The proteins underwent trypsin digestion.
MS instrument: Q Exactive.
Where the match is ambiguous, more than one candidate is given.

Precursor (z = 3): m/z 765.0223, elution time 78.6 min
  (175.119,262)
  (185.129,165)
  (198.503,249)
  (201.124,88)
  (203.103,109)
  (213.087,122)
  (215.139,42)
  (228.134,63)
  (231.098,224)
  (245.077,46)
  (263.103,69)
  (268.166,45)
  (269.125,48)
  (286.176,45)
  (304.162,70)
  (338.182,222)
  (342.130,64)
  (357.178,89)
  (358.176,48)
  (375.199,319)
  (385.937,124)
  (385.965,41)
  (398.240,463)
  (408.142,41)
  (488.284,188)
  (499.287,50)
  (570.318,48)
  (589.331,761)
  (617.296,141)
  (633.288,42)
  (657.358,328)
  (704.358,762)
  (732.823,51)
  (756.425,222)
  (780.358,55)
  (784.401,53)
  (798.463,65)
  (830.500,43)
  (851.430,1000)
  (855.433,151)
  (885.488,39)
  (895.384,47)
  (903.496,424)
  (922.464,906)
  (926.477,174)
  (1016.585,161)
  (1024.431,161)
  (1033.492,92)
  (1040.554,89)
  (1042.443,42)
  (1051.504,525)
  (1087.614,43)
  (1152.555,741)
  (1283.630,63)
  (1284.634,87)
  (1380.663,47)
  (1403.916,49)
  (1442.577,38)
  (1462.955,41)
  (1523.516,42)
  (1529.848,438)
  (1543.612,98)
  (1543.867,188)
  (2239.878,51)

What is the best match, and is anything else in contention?
ALTEGYYDEVTEAFDTIAER (confidence 0.99)

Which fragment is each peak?
- 175.119: y(1)
- 304.162: y(2)
- 375.199: y(3)
- 488.284: y(4)
- 589.331: y(5)
- 704.358: y(6)
- 851.430: y(7)
- 922.464: y(8)
- 1051.504: y(9)
- 1152.555: y(10)
- 1380.663: y(12)
- 185.129: b(2)
- 286.176: b(3)
- 1042.443: b(9)
- 358.176: y(3)-NH3
- 1033.492: y(9)-H2O
- 268.166: b(3)-H2O
- 617.296: b(6)-H2O
- 780.358: b(7)-H2O
- 895.384: b(8)-H2O
- 1024.431: b(9)-H2O
- 201.124: int(VT)
- 203.103: int(TE-CO)
- 213.087: int(TE-H2O)
- 215.139: int(LT)
- 231.098: int(TE)
- 245.077: int(DE)
- 263.103: int(FD)
- 408.142: int(YDE)

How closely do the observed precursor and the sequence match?
That is an error of +0.7 ppm, since the calculated m/z is 765.0217.